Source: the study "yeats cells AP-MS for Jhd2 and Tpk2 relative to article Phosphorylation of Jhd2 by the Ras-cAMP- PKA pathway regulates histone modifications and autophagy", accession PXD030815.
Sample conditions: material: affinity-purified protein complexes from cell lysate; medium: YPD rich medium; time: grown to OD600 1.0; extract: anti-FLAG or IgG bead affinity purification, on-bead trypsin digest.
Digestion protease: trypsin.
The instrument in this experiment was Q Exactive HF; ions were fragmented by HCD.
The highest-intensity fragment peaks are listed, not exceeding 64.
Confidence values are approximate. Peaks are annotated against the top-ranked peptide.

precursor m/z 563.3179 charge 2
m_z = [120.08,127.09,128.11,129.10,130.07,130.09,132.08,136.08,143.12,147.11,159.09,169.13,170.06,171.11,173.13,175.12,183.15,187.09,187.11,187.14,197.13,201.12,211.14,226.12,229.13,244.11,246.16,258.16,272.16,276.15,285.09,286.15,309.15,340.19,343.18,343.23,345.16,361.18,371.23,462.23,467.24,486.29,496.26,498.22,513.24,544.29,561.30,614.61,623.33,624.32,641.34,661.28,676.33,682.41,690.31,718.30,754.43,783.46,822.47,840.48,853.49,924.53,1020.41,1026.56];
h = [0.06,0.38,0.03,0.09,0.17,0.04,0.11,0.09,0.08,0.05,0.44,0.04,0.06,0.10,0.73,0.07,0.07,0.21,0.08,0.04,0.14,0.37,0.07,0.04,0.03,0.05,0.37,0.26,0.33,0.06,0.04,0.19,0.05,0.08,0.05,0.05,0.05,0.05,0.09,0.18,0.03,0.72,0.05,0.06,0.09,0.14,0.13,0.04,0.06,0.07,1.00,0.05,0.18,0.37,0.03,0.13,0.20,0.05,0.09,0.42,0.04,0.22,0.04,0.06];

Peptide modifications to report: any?
No modification to report.

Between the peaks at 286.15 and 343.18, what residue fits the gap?
The spacing comes out at 57.03. That corresponds to glycine (G), residue mass 57.02.

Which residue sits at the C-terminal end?
Lysine [K].

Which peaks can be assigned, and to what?
y1 +K at 147.11 | y2 +E at 276.15 | y4 +PL at 486.29 | y6 +PV at 682.41 | y7 +T at 783.46 | y8 +G at 840.48 | y9 +W at 1026.56 | b2 +VW at 286.15 | b3 +G at 343.18 | y1-H2O at 129.10 | y1-NH3 at 130.09 | y3-H2O at 371.23 | y8-H2O at 822.47 | a2 at 258.16 | int. PLE at 340.19 | int. WGT at 345.16 | immonium W at 159.09

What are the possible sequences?
  VWGTPVPLEK (confidence 0.99)

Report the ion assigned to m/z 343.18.
The ion b3 gives the peak at m/z 343.18; it corresponds to the first 3 residues (VWG), charge 1+.

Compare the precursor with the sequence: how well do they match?
Since the calculated m/z is 563.3188, the error works out to -1.6 ppm.

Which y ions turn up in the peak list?
y1, y2, y4, y6, y7, y8 and y9.

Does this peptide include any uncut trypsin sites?
Missed sites: 0.